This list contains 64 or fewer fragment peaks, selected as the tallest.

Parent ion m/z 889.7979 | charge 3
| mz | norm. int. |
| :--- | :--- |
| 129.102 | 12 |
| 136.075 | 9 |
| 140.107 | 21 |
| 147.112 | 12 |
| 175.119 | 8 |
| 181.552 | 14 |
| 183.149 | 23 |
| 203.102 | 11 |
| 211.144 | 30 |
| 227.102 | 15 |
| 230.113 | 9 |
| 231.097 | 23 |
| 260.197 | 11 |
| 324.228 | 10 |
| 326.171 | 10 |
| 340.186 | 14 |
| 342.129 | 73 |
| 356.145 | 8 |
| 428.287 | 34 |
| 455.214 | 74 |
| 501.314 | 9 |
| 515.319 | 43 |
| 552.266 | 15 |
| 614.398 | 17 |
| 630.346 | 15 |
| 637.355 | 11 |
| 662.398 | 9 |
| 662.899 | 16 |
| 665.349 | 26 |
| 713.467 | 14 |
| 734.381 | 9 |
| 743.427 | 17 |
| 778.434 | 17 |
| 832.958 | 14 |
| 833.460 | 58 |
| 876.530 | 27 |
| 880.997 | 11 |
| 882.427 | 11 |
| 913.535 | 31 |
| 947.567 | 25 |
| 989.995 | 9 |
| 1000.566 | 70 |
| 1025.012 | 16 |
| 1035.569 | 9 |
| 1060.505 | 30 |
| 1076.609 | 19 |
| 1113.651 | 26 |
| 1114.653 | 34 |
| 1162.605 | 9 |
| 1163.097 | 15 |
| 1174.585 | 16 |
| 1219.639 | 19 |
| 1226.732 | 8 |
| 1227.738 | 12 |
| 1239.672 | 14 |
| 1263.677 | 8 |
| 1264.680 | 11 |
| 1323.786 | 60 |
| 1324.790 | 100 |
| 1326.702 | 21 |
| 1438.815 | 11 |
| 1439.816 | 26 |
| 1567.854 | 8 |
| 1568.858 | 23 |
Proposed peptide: TEISFRPNDPK[Propionyl]SYEAYVLNIVR
ID confidence: fairly high
Alternatives: none found
Monoisotopic mass: 2666.3704 Da | Error: +0.5 ppm | Explained intensity: 19% | Bonds covered: 13 of 21 | From protein: Sodium/potassium-transporting ATPase subunit beta-1 (ATP1B1, P05026) | Position in protein: 86-107 | Protein's organism: Homo sapiens | Neutral mass: 2666.372 Da | Residues the ladder does not order: T1-E2, S4-R6, P7-D9, P10-K11, N19-V21
Labelled peaks: 1060.51 = b9; 876.53 = y7; 947.57 = y8; 231.10 = b2; 1326.70 = y11; 1076.61 = y9; 614.40 = y5; 1163.10 = y19²⁺ 13C; 713.47 = y6; 1239.67 = y10; 203.10 = a2; 326.17 = b3-H2O; 501.31 = y4; 1162.61 = y19²⁺; 136.08 = imm Y; 734.38 = b6; 175.12 = y1

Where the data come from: Species in the dataset: Escherichia coli and Homo sapiens. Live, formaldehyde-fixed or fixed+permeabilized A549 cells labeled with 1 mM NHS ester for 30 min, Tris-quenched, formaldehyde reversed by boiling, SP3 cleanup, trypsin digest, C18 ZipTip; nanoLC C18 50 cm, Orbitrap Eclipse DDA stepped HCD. Recorded for this sample: strain: A549; material: cells; treatment: 4% formaldehyde fixation; dose: 1 mM labeling reagent; time: 30 min labeling; medium: Ham's F-12K with 10% FBS. For digestion, trypsin was used. Acquired on Orbitrap Eclipse with HCD.